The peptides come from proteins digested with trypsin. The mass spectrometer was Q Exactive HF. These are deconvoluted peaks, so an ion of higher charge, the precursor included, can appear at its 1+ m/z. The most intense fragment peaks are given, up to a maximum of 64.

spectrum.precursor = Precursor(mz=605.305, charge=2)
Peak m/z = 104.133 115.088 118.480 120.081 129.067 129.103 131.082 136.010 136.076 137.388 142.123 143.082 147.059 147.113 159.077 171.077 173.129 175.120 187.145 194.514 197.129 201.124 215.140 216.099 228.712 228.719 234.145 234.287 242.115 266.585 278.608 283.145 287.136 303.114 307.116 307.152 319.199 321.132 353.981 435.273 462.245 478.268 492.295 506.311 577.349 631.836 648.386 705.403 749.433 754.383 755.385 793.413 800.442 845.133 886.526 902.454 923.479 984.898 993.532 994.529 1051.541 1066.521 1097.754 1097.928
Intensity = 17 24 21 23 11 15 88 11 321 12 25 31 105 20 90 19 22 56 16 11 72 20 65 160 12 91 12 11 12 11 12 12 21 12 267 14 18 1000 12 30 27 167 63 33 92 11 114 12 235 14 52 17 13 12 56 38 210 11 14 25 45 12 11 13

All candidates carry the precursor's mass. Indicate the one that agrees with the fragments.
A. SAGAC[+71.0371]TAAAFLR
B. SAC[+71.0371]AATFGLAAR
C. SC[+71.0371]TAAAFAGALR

A - SAGAC[+71.0371]TAAAFLR.

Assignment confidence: fairly high, 90%
Peak labels: 175.120 (y1), 435.273 (y3), 506.311 (y4), 577.349 (y5), 648.386 (y6), 749.433 (y7), 923.479 (y8), 462.245 (y8^2+), 1051.541 (y10), 159.077 (b2), 216.099 (b3), 287.136 (b4), 131.082 (a2), 303.114 (internal GAC[+71.0371]), 120.081 (immonium F)